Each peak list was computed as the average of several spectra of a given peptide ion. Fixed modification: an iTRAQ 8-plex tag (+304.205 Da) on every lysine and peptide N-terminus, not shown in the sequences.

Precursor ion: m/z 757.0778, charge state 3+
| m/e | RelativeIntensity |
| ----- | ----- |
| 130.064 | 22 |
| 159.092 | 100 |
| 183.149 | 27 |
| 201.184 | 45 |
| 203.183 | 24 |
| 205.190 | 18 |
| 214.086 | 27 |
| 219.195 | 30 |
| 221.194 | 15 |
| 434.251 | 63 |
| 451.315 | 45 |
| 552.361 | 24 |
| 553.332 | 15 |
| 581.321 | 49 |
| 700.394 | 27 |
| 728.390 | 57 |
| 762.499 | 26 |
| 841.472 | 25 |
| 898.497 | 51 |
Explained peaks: 451.315 -> y1; 552.361 -> y2; 762.499 -> y4; 434.251 -> b1; 581.321 -> b2; 728.390 -> b3; 841.472 -> b4; 898.497 -> b5; 553.332 -> a2; 700.394 -> a3; 159.092 -> W immonium
Sequence: EFFLGWFM[+15.9949]EPLTK
P(correct): 65%
Could also be: EFFLGW[+15.9949]FMEPLTK (30%)
The peaks do not settle the modification site.

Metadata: Species sampled: Arabidopsis thaliana. The experiment used HCD for fragmentation.